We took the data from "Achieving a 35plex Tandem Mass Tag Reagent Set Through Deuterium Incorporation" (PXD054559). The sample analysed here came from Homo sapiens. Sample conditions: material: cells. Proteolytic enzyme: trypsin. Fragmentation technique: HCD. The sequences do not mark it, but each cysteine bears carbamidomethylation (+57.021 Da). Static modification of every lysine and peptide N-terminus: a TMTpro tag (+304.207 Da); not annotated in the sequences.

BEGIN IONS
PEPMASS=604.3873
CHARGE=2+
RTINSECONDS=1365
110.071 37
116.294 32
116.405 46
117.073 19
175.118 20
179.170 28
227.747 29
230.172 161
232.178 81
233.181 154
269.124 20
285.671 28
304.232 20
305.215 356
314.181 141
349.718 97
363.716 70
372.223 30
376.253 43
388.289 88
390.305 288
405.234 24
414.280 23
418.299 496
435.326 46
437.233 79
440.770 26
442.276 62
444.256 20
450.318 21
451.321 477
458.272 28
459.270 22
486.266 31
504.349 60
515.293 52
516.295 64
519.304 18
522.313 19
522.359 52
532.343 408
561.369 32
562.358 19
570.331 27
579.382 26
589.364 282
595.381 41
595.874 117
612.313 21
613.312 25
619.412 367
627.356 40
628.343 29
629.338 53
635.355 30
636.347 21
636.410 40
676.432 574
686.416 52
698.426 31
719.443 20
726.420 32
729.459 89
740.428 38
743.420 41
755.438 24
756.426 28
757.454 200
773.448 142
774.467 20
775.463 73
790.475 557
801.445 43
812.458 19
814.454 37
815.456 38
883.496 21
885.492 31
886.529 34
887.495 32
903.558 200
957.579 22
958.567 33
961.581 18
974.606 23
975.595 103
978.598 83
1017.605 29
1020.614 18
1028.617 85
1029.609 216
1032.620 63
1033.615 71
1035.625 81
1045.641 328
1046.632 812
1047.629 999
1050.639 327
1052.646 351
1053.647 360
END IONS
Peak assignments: 451.321 is y1, 522.359 is y2, 619.412 is y3, 676.432 is y4, 376.253 is b1, 532.343 is b3, 589.364 is b4, 686.416 is b5, 757.454 is b6, 504.349 is a3, 561.369 is a4, 729.459 is a6, 595.381 is p-H2O²⁺, 595.874 is p-NH3²⁺, 305.215 is whole tag
Leading candidate: AVGGPAK
Assignment confidence: high
Modifications: only the fixed ones | Calculated mass: 1206.7582 Da | Precursor error: +1.6 ppm | Intensity explained: 28% | Source protein: Mediator of DNA damage checkpoint protein 1 (MDC1, Q14676) | Position in protein: 555-561 | Species: Homo sapiens